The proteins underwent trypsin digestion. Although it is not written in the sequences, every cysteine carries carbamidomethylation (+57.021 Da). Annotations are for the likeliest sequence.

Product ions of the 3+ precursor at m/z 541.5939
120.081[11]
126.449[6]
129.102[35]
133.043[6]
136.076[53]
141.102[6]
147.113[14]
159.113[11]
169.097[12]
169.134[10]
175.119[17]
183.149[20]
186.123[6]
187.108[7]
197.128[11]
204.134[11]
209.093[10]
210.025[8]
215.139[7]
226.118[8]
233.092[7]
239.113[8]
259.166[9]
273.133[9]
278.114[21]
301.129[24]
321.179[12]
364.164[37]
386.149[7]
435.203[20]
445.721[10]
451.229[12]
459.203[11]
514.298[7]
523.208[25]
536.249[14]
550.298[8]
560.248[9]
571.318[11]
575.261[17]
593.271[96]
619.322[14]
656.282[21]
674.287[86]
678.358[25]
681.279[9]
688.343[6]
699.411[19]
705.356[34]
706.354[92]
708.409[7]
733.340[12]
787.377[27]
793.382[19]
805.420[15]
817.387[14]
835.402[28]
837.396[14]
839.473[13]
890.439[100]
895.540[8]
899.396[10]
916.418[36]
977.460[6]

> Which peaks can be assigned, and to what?
175.12 = y1, 451.23 = y3, 226.12 = y3^2, 550.30 = y4, 678.36 = y5, 793.38 = y6, 890.44 = y7, 445.72 = y7^2, 619.32 = y10^2, 239.11 = b2, 386.15 = b3, 523.21 = b4, 733.34 = b6, 120.08 = immonium F

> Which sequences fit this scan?
THM[+15.9949]HPIPDQVFER (90%)

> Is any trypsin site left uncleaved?
None.

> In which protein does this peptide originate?
Non-repetitive nucleoporin (SMACR_01145, A0A8S8ZP08), residues 149 to 161.